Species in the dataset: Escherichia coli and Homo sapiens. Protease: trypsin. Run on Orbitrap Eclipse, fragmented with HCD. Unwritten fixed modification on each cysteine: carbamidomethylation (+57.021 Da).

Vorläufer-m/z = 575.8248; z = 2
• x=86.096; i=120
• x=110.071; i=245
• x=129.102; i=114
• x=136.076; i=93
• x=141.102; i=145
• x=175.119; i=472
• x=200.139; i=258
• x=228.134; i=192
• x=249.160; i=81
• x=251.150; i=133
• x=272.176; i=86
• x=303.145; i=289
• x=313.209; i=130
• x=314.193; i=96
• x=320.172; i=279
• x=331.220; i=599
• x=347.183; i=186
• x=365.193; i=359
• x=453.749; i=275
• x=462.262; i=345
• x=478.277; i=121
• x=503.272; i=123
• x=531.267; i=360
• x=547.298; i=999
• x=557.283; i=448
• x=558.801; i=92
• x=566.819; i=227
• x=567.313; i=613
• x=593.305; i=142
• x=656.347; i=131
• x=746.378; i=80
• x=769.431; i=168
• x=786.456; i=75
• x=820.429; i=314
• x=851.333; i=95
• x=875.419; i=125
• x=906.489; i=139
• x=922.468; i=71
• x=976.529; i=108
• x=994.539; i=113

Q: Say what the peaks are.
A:
y1: 175.119
y2: 331.220
y6: 786.456
y7^2+: 462.262
b2: 228.134
b3: 365.193
b4: 478.277
b7: 820.429
b8: 976.529
y2-H2O: 313.209
y2-NH3: 314.193
y5-NH3: 656.347
y6-NH3: 769.431
y7-NH3: 906.489
y7-NH3^2+: 453.749
b3-H2O: 347.183
a2: 200.139
precursor-H2O^2+: 566.819
precursor-NH3^2+: 567.313
int. IH: 251.150
immonium L/I: 86.096
immonium H: 110.071

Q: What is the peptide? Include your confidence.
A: NIHLNLDRR
P(correct): 0.99

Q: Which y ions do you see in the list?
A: y1, y2, y6 and y7.

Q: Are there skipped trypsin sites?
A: 1, on the C-terminal side of R8.

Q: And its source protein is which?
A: RNA-binding protein 8A (RBM8A, Q9Y5S9, Homo sapiens), residues 101 to 109.

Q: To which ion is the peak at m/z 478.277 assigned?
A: The peak at m/z 478.277 is the ion b4, which here means the first 4 residues (NIHL), charge 1+.